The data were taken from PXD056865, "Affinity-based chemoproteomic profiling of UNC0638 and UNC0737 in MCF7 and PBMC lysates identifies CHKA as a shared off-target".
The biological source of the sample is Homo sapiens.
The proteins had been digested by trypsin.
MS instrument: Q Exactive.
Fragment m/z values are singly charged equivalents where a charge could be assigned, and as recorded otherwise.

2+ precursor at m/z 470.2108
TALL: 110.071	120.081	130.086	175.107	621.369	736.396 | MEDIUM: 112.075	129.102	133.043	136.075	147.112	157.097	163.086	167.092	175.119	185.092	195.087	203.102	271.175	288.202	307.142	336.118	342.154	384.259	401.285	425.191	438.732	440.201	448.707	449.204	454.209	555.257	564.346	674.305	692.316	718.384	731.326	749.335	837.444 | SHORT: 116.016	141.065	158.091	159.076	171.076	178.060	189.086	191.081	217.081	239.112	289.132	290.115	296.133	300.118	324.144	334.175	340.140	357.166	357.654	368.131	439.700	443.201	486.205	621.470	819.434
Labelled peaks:
y1: 147.11
y2: 307.14
y3: 454.21
y4: 555.26
y5: 692.32
y6: 749.34
b1: 191.08
b4: 486.21
y1-H2O: 129.10
y1-NH3: 130.09
y2-H2O: 289.13
y2-NH3: 290.12
y5-H2O: 674.31
y6-H2O: 731.33
a1: 163.09
a3: 357.17
int(GHT): 296.13
int(GHTF): 443.20
imm(H): 110.07
imm(F): 120.08
imm(C(cam)): 133.04
Shortlist: {"[Carbamyl]-FGHTFC[Carbamidomethyl]K": "90%"}
Calculated monoisotopic mass: 938.4069 Da | Error: +0.2 ppm | Share of listed intensity explained: 45% | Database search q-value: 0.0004 | Protein: Transcriptional activator protein Pur-alpha (PURA, Q00577) | Position in protein: 267-273 | Protein's organism: Homo sapiens | Precursor neutral mass: 938.407 Da